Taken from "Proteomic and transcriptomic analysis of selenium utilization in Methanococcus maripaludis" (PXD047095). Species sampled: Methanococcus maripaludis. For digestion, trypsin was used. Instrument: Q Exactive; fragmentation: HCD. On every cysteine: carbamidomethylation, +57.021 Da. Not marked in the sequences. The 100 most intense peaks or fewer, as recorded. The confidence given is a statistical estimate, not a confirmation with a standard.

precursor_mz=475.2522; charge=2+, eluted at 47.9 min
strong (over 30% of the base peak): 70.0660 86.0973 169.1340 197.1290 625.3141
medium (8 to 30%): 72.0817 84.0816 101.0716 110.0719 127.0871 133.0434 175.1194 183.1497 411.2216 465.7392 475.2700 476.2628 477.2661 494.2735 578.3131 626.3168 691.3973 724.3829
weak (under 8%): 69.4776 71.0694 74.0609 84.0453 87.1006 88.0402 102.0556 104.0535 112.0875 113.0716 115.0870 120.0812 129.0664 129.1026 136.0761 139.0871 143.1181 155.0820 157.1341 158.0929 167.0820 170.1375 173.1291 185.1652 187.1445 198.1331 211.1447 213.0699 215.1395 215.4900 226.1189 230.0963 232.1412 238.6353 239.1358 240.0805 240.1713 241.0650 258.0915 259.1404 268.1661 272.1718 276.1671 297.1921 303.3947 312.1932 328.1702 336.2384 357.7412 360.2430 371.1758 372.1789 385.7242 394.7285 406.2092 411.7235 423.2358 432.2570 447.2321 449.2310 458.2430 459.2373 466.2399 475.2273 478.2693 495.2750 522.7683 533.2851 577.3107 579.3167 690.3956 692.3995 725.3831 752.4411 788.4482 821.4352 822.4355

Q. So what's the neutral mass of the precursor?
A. M = (m/z − 1.00728) × 2 = 948.490 Da.

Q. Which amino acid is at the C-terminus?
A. The residue is arginine (R).

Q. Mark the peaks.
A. 70.07 (imm. P), 169.13 (PV-28 internal), 625.31 (y5), 197.13 (PV internal), 175.12 (y1), 72.08 (imm. V), 724.38 (y6), 494.27 (y4), 411.22 (y7^2), 476.26 (y4-18), 626.32 (y5 13C), 101.07 (a2), 423.24 (y3), 120.08 (imm. F), 129.07 (b2), 411.72 (y7^2 13C), 821.44 (y7), 226.12 (b3), 725.38 (y6 13C), 170.14 (PV-28 internal 13C), 71.07 (imm. P 13C), 104.05 (imm. M), 74.06 (imm. T), 158.09 (y1-17), 328.17 (PVM internal), 259.14 (y2-17), 112.09 (imm. R-17), 238.64 (y4-18^2), 276.17 (y2), 268.17 (APV internal), 495.28 (y4 13C), 198.13 (PV internal 13C), 406.21 (y3-17), 822.44 (y7 13C)

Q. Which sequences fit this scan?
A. GAPVMAFTR
Match confidence: 99%
Other possibilities: nothing close

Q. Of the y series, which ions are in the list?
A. y1, y2, y3, y4, y5, y6 and y7.

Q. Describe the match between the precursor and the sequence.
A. With a calculated m/z of 475.2498, the error comes to +5.0 ppm.